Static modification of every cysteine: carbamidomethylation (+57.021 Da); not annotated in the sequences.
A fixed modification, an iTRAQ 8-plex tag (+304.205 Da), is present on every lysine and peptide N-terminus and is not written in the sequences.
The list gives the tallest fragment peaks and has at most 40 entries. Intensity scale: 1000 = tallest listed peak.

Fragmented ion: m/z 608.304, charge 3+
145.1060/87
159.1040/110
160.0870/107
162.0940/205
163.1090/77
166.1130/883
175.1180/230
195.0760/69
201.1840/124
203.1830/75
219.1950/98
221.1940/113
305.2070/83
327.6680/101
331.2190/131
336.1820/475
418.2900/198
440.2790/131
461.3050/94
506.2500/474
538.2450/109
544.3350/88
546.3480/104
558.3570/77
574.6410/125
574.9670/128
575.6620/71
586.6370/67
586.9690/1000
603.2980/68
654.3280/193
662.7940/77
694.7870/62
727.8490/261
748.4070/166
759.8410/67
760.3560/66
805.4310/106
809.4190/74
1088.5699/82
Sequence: LQSDGM[+15.9949]AEPQDRR
Certainty: 0.99
Modified residues: oxidation on M6; Elemental formula: C66[13C]7H123N24[15N]O27S; Share of listed intensity explained: 62%; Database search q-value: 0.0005; Neutral mass: 1821.890 Da; Order not shown by the fragments: S3-D4, M6-E8, P9-D11
Ions assigned:
- 586.9690: precursor-CH4SO(3+)
- 166.1130: y2(2+)
- 336.1820: y5(2+)
- 506.2500: y9-CH4SO(2+)
- 175.1180: y1
- 418.2900: b1
- 654.3280: y5-NH3
- 748.4070: b4
- 331.2190: y2
- 538.2450: y9(2+)
- 805.4310: b5
- 546.3480: b2
- 327.6680: y5-NH3(2+)
- 694.7870: y12-NH3(2+)

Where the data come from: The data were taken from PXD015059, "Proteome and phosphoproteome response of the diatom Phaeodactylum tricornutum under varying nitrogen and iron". The sample was prepared from Phaeodactylum tricornutum. The sample: material: cells. The sample was digested using trypsin. Measured on LTQ Orbitrap Velos.